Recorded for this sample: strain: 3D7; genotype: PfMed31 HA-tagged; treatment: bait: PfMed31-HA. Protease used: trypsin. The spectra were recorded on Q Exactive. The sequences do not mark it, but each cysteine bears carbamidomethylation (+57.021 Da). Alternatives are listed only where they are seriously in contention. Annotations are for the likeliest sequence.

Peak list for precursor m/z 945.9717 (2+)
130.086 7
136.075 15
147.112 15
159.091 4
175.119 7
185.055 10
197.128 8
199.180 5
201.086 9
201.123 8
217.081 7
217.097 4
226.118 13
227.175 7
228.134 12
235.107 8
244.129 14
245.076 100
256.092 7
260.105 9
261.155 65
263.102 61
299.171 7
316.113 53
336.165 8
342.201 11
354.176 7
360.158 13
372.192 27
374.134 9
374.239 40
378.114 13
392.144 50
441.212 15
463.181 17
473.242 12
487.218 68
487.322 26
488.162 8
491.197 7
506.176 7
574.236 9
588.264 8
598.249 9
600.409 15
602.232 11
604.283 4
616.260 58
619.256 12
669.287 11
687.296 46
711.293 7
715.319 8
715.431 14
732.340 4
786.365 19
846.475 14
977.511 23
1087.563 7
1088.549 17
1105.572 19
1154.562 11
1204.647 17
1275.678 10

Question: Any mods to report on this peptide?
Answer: Yes, it is modified: cyclisation to pyroglutamate on the N-terminus.

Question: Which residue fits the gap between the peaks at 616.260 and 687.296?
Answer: The separation is 71.036, consistent with alanine (A) at residue mass 71.037.

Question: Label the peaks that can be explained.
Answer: 147.112 (y1), 261.155 (y2), 374.239 (y3), 487.322 (y4), 600.409 (y5), 715.431 (y6), 846.475 (y7), 977.511 (y8), 1105.572 (y9), 1204.647 (y10), 1275.678 (y11), 372.192 (b3), 487.218 (b4), 616.260 (b5), 687.296 (b6), 786.365 (b7), 130.086 (y1-NH3), 244.129 (y2-NH3), 1087.563 (y9-H2O), 1088.549 (y9-NH3), 598.249 (b5-H2O), 669.287 (b6-H2O), 197.128 (a2), 588.264 (a5), 199.180 (int. LL-CO), 201.086 (int. EA), 217.081 (int. DE-CO), 227.175 (int. LL), 228.134 (int. VQ), 235.107 (int. FD-CO), 245.076 (int. DE), 260.105 (int. QM), 263.102 (int. FD), 299.171 (int. AVQ), 316.113 (int. DEA), 342.201 (int. DLL), 360.158 (int. MDL), 374.134 (int. FDE-H2O), 378.114 (int. MMD), 392.144 (int. FDE), 463.181 (int. FDEA), 473.242 (int. MDLL), 491.197 (int. MMDL), 506.176 (int. QMMD)

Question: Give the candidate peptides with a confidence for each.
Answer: (pyro)-QLFDEAVQMMDLLINK - high, 99%

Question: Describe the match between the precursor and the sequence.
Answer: The calculated m/z equals 945.9706; accordingly, the error equals +1.1 ppm.

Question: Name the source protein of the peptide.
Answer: MSP7-like protein (PF3D7_1334500, Q8IDY3), residues 568 to 583.

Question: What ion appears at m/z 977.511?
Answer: m/z 977.511: y8, the last 8 residues (MMDLLINK), charge 1+.